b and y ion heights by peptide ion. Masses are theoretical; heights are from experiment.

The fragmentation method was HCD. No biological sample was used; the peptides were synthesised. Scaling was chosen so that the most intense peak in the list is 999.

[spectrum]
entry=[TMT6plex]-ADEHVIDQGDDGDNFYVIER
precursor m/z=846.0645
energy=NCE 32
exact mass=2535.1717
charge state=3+
| Peak m/z | Abundance | assignment |
| ---: | ---: | ---: |
| 175.119 | 120 | y1 |
| 301.207 | 30 | b1 |
| 304.162 | 70 | y2 |
| 341.672 | 999 | b4²⁺ |
| 391.206 | 480 | b5²⁺ |
| 416.234 | 140 | b2 |
| 417.246 | 100 | y3 |
| 447.748 | 80 | b6²⁺ |
| 505.261 | 290 | b7²⁺ |
| 516.314 | 90 | y4 |
| 545.277 | 320 | b3 |
| 569.291 | 90 | b8²⁺ |
| 597.801 | 40 | b9²⁺ |
| 655.315 | 70 | b10²⁺ |
| 679.377 | 110 | y5 |
| 682.336 | 440 | b4 |
| 712.828 | 60 | b11²⁺ |
| 781.404 | 210 | b5 |
| 798.852 | 40 | b13²⁺ |
| 894.488 | 80 | b6 |
| 929.408 | 50 | b15²⁺ |
| 940.489 | 160 | y7 |
| 1009.515 | 70 | b7 |
| 1010.940 | 20 | b16²⁺ |
| 1055.516 | 40 | y8 |
| 1112.537 | 180 | y9 |
| 1227.564 | 130 | y10 |
| 1342.591 | 70 | y11 |
| 1399.612 | 190 | y12 |
| 1527.671 | 50 | y13 |
| 1642.698 | 100 | y14 |
| 1755.782 | 50 | y15 |

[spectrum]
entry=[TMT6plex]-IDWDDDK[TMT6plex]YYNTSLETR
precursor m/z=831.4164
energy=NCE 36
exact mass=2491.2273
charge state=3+
| Peak m/z | Abundance | assignment |
| ---: | ---: | ---: |
| 175.119 | 589 | y1 |
| 276.167 | 579 | y2 |
| 343.254 | 579 | b1 |
| 405.209 | 70 | y3 |
| 458.281 | 999 | b2 |
| 518.293 | 100 | y4 |
| 605.325 | 130 | y5 |
| 644.361 | 110 | b3 |
| 673.853 | 260 | b7²⁺ |
| 706.373 | 170 | y6 |
| 752.404 | 929 | y10²⁺ |
| 755.385 | 310 | b8²⁺ |
| 759.387 | 430 | b4 |
| 809.917 | 619 | y11²⁺ |
| 820.416 | 200 | y7 |
| 836.917 | 230 | b9²⁺ |
| 867.431 | 410 | y12²⁺ |
| 874.414 | 440 | b5 |
| 893.938 | 210 | b10²⁺ |
| 924.944 | 100 | y13²⁺ |
| 944.462 | 140 | b11²⁺ |
| 983.479 | 250 | y8 |
| 987.978 | 170 | b12²⁺ |
| 989.441 | 569 | b6 |
| 1017.984 | 470 | y14²⁺ |
| 1044.520 | 150 | b13²⁺ |
| 1075.497 | 250 | y15²⁺ |
| 1109.041 | 240 | b14²⁺ |
| 1146.543 | 260 | y9 |
| 1159.565 | 320 | b15²⁺ |

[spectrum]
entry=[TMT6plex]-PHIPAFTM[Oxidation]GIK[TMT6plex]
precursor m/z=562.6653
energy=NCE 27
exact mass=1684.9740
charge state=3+
| Peak m/z | Abundance | assignment |
| ---: | ---: | ---: |
| 232.645 | 20 | b2²⁺ |
| 289.187 | 100 | b3²⁺ |
| 337.713 | 90 | b4²⁺ |
| 347.212 | 250 | y4²⁺ |
| 373.232 | 579 | b5²⁺ |
| 376.276 | 879 | y1 |
| 397.736 | 380 | y5²⁺ |
| 446.766 | 290 | b6²⁺ |
| 464.282 | 290 | b2 |
| 471.270 | 130 | y6²⁺ |
| 489.360 | 280 | y2 |
| 497.290 | 250 | b7²⁺ |
| 546.381 | 999 | y3 |
| 555.315 | 649 | y8²⁺ |
| 570.807 | 240 | b8²⁺ |
| 577.366 | 819 | b3 |
| 599.318 | 330 | b9²⁺ |
| 611.857 | 30 | y9²⁺ |
| 655.860 | 50 | b10²⁺ |
| 693.417 | 240 | y4 |
| 745.456 | 140 | b5 |
| 794.464 | 150 | y5 |
| 892.524 | 150 | b6 |
| 941.533 | 30 | y6 |
| 993.572 | 40 | b7 |
| 1012.570 | 10 | y7 |
| 1109.623 | 10 | y8 |

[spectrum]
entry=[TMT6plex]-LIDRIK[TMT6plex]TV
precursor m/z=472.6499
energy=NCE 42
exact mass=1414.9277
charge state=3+
| Peak m/z | Abundance | assignment |
| ---: | ---: | ---: |
| 118.086 | 90 | y1 |
| 219.134 | 220 | y2 |
| 343.254 | 909 | b1 |
| 364.237 | 400 | b4²⁺ |
| 420.779 | 50 | b5²⁺ |
| 423.292 | 529 | y5²⁺ |
| 456.338 | 639 | b2 |
| 480.806 | 60 | y6²⁺ |
| 537.348 | 200 | y7²⁺ |
| 571.365 | 999 | b3 |
| 576.392 | 559 | y3 |
| 689.476 | 310 | y4 |
| 840.550 | 140 | b5 |
| 1073.688 | 60 | y7 |

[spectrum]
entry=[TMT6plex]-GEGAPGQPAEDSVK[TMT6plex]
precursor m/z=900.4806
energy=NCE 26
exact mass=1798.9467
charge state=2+
| Peak m/z | Abundance | assignment |
| ---: | ---: | ---: |
| 376.276 | 330 | y1 |
| 416.234 | 260 | b2 |
| 473.256 | 70 | b3 |
| 544.293 | 999 | b4 |
| 562.376 | 959 | y3 |
| 628.838 | 140 | y10²⁺ |
| 677.403 | 160 | y4 |
| 806.446 | 30 | y5 |
| 826.426 | 799 | b7 |
| 974.536 | 749 | y7 |
| 1123.558 | 120 | b10 |
| 1238.585 | 729 | b11 |
| 1256.668 | 849 | y10 |
| 1327.706 | 50 | y11 |
| 1384.727 | 150 | y12 |
| 1424.686 | 190 | b13 |

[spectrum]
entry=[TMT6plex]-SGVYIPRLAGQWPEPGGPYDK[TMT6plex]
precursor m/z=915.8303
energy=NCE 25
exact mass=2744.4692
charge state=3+
| Peak m/z | Abundance | assignment |
| ---: | ---: | ---: |
| 317.202 | 90 | b1 |
| 376.276 | 809 | y1 |
| 473.292 | 130 | b3 |
| 481.761 | 290 | y7²⁺ |
| 491.303 | 40 | y2 |
| 501.800 | 20 | b7²⁺ |
| 593.861 | 30 | b9²⁺ |
| 594.809 | 190 | y9²⁺ |
| 636.355 | 80 | b4 |
| 686.401 | 80 | b11²⁺ |
| 687.848 | 50 | y10²⁺ |
| 749.440 | 170 | b5 |
| 751.419 | 90 | y4 |
| 779.441 | 360 | b12²⁺ |
| 808.440 | 50 | y5 |
| 827.967 | 40 | b13²⁺ |
| 865.462 | 50 | y6 |
| 892.488 | 999 | b14²⁺ |
| 962.514 | 599 | y7 |
| 969.525 | 60 | b16²⁺ |
| 998.036 | 140 | b17²⁺ |
| 999.026 | 180 | y16²⁺ |
| 1055.568 | 60 | y17²⁺ |
| 1128.094 | 60 | b19²⁺ |
| 1137.099 | 190 | y18²⁺ |
| 1185.608 | 869 | b20²⁺ |
| 1188.610 | 240 | y9 |
| 1215.144 | 80 | y20²⁺ |
| 1371.795 | 30 | b11 |
| 1557.874 | 80 | b12 |

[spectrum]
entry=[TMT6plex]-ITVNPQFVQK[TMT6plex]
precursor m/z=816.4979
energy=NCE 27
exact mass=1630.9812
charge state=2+
| Peak m/z | Abundance | assignment |
| ---: | ---: | ---: |
| 343.254 | 769 | b1 |
| 376.276 | 440 | y1 |
| 444.302 | 490 | b2 |
| 488.295 | 90 | y6²⁺ |
| 504.334 | 460 | y2 |
| 543.370 | 569 | b3 |
| 545.316 | 40 | y7²⁺ |
| 603.403 | 230 | y3 |
| 645.374 | 20 | y9²⁺ |
| 657.413 | 999 | b4 |
| 750.471 | 180 | y4 |
| 754.466 | 30 | b5 |
| 878.530 | 60 | y5 |
| 882.525 | 100 | b6 |
| 975.582 | 639 | y6 |
| 1029.593 | 100 | b7 |
| 1089.625 | 320 | y7 |
| 1128.661 | 110 | b8 |
| 1188.694 | 100 | y8 |
| 1256.720 | 50 | b9 |
| 1289.741 | 250 | y9 |